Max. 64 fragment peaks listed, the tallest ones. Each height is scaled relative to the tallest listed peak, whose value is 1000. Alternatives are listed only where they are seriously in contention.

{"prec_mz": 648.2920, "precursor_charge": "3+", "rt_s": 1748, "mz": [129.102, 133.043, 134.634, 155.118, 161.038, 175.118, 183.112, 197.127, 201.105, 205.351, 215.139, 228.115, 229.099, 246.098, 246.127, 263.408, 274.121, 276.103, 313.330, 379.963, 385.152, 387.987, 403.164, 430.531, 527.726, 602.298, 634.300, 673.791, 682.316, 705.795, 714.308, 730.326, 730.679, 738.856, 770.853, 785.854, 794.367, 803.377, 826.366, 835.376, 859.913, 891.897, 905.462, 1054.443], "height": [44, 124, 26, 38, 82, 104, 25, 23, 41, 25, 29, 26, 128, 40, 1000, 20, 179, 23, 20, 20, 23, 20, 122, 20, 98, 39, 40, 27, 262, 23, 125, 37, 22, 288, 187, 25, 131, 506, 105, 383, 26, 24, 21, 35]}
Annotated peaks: 133.043 (a(1)), 175.118 (y(1)), 246.127 (a(2)), 274.121 (b(2)), 385.152 (b(3)-H2O), 403.164 (b(3)), 602.298 (y(10)-CH4SO²⁺), 634.300 (y(10)²⁺), 682.316 (y(11)-CH4SO²⁺), 705.795 (y(11)-NH3²⁺), 714.308 (y(11)²⁺), 738.856 (y(12)-CH4SO²⁺), 770.853 (y(12)²⁺), 803.377 (y(13)-CH4SO²⁺), 826.366 (y(13)-H2O²⁺), 835.376 (y(13)²⁺)
Possible peptides:
1) C(+57.02)IELC(+57.02)C(+57.02)GSVKEM(+15.99)RER 0.90
Molecular formula: C75H131N25O27S4; Calculated mass: 1941.8529 Da; Precursor error: +0.6 ppm; Matched intensity: 76%; Species: Homo sapiens; Measured neutral mass: 1941.854 Da

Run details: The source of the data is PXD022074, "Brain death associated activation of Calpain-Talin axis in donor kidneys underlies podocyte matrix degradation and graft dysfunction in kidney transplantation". The sample derives from Homo sapiens. Sample details: run type: fraction series; material: kidney cortex biopsy, pooled; fraction: gel slice 08. Proteolysis: trypsin. MS instrument: Q Exactive HF.